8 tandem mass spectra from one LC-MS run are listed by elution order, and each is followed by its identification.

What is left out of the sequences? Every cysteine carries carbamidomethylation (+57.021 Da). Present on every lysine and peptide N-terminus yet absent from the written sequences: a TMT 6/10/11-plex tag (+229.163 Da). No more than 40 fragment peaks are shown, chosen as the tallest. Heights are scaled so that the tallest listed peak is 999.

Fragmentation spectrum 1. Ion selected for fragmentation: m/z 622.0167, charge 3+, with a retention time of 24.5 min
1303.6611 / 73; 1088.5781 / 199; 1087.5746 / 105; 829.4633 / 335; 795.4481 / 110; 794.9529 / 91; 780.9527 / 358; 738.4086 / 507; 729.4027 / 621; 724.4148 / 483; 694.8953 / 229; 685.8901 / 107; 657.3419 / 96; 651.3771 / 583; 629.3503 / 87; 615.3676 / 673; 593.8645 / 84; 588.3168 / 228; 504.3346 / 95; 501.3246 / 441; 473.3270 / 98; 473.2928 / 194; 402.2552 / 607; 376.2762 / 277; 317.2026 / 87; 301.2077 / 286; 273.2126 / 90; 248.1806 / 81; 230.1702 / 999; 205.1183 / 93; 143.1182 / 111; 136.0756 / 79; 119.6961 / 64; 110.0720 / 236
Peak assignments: 205.1183 (y2 +VS), 301.2077 (b1 +A), 402.2552 (b2 +T), 501.3246 (b3 +V), 615.3676 (b4 +N), 829.4633 (b6 +VD), 593.8645 (b7^2 +K), 651.3771 (b8^2 +D), 694.8953 (b9^2 +S), 738.4086 (b10^2 +S), 794.9529 (b11^2 +I), 685.8901 (b9-H2O^2), 729.4027 (b10-H2O^2), 273.2126 (a1), 473.3270 (a3), 473.2928 (internal DK), 588.3168 (internal DKD), 230.1702 (tag ion), 795.4481 (b11^2+i)
Best match: ATVNVDKDSSIAVS
Assignment confidence: high, 99%
Matched intensity: 72%
Protein match: Complement C3a, tandem duplicate 3 (c3a.3, F1QX13)
Location: 880-893

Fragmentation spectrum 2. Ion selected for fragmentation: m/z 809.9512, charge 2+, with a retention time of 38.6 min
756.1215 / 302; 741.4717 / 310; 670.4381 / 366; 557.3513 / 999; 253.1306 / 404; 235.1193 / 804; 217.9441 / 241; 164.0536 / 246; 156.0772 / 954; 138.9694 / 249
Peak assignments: 156.0772 (y1 +H), 253.1306 (y2 +P), 557.3513 (b3 +VVE), 670.4381 (b4 +I), 741.4717 (b5 +A), 235.1193 (y2-H2O)
Best match: VVEIAPATQLDPH
Assignment confidence: fairly high, 90%
Matched intensity: 79%
Protein match: Pyruvate carboxylase (pcxa, A0A0R4IFJ4)
Location: 276-288

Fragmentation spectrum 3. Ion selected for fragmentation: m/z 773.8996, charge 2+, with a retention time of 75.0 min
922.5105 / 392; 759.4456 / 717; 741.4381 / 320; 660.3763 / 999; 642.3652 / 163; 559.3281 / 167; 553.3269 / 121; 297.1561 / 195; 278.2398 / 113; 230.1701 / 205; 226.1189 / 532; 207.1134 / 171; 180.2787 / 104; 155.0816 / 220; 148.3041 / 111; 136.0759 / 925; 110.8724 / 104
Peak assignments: 559.3281 (b3 +ETV), 660.3763 (b4 +T), 759.4456 (b5 +V), 922.5105 (b6 +Y), 642.3652 (b4-H2O), 741.4381 (b5-H2O), 155.0816 (internal PG), 226.1189 (internal PGA), 297.1561 (internal PGAA), 136.0759 (Y immonium), 230.1701 (tag ion)
Best match: ETVTVYPGAAYF
Assignment confidence: fairly high, 90%
Matched intensity: 87%
Protein match: Succinyl-CoA:3-ketoacid-coenzyme A transferase (oxct1b, Q08CC2)
Location: 377-388

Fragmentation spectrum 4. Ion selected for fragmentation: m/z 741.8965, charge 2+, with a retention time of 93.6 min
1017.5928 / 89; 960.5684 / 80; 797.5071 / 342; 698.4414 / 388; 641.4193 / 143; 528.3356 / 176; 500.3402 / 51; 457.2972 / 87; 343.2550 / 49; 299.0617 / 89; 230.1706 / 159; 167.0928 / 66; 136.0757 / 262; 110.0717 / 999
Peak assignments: 343.2550 (b1 +L), 457.2972 (b2 +N), 528.3356 (b3 +A), 641.4193 (b4 +L), 698.4414 (b5 +G), 797.5071 (b6 +V), 960.5684 (b7 +Y), 1017.5928 (b8 +G), 500.3402 (a3), 110.0717 (H immonium), 136.0757 (Y immonium), 230.1706 (tag ion)
Best match: LNALGVYGHYF
Assignment confidence: high, 99%
Matched intensity: 95%
Protein match: Apolipoprotein A-II (apoa2, B3DFP9)
Location: 104-114

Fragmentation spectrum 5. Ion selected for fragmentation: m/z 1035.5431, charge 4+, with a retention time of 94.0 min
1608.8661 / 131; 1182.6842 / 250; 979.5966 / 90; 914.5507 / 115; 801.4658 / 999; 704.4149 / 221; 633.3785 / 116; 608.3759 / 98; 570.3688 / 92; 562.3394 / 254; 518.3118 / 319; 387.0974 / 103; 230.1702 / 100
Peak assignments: 562.3394 (y3 +GEK), 633.3785 (y4 +A), 704.4149 (y5 +A), 801.4658 (y6 +P), 914.5507 (y7 +I), 608.3759 (b3 +LQH), 518.3118 (b8^2), 1182.6842 (b9 +F), 1608.8661 (b13), 230.1702 (tag ion)
Best match: LQHGTIVGFPNSQPYEGNILEAQCDILIPAAGEK via the M+1 peak
Assignment confidence: fairly high, 85%
Next best: none of these [very low, 15%]
Matched intensity: 90%
Protein match: glutamate dehydrogenase [NAD(P)(+)] (glud1b, Q6P3L9)
Location: 337-370

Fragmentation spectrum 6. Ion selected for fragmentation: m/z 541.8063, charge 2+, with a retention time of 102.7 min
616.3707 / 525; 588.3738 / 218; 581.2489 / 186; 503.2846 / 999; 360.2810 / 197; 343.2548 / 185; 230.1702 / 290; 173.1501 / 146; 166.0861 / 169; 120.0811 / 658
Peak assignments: 166.0861 (y1 +F), 343.2548 (b1 +L), 503.2846 (b2 +C), 616.3707 (b3 +L), 588.3738 (a3), 120.0811 (F immonium), 230.1702 (tag ion)
Best match: LCLISTF
Assignment confidence: fairly high, 95%
Matched intensity: 85%

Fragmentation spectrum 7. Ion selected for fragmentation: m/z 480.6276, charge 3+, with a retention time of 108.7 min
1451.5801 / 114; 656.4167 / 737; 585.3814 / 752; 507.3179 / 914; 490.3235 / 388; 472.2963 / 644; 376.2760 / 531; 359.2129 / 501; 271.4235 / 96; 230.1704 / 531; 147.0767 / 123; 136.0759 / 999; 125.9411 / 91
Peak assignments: 376.2760 (y1 +K), 507.3179 (y2 +M), 359.2129 (b1 +E), 472.2963 (b2 +L), 585.3814 (b3 +L), 656.4167 (b4 +A), 136.0759 (Y immonium), 230.1704 (tag ion)
Best match: ELLAYIMK via the M+1 peak
Assignment confidence: high, 99%
Matched intensity: 87%
Protein match: Alanine--glyoxylate aminotransferase (agxtb, Q6PHK4)
Location: 365-372

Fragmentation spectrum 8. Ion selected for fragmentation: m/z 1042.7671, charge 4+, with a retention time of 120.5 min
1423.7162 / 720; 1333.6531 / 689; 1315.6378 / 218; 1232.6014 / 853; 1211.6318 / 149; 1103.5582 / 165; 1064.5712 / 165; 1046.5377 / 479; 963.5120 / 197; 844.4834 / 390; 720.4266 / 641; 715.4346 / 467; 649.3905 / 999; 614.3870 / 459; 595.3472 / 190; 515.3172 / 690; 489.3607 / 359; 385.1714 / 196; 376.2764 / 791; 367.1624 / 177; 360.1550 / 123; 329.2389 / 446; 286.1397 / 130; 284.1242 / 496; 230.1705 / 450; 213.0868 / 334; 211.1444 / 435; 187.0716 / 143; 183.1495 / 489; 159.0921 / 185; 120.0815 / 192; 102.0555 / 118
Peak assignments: 376.2764 (y1 +K), 489.3607 (y2 +I), 649.3905 (y3 +C), 720.4266 (y4 +A), 963.5120 (y6 +NE), 1064.5712 (y7 +T), 1211.6318 (y8 +F), 1423.7162 (y10 +PD), 329.2389 (b1 +V), 515.3172 (b2 +W), 614.3870 (b3 +V), 715.4346 (b4 +T), 844.4834 (b5 +E), 1046.5377 (b7 +SD), 1103.5582 (b8 +G), 1232.6014 (b9 +E), 1333.6531 (b10 +T), 1315.6378 (b10-H2O), 183.1495 (internal PL-CO), 187.0716 (internal GE), 211.1444 (internal PL), 213.0868 (internal PD), 284.1242 (internal PGE), 286.1397 (internal VGE), 360.1550 (internal FPD), 385.1714 (internal GETP), 595.3472 (internal PLVGEV), 102.0555 (E immonium), 120.0815 (F immonium), 159.0921 (W immonium), 230.1705 (tag ion)
Best match: VWVTESDGETPLVGEVWPGETVFPDFTNEACIK via the M+1 peak
Assignment confidence: high, 99%
Matched intensity: 99%
Protein match: Sucrase-isomaltase, intestinal (si, A0AC58HWA7)
Location: 439-471

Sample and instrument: Source species: Danio rerio. The sample: material: liver; time: 21 days exposure. Protease for the digest: trypsin. MS/MS acquired on Q Exactive.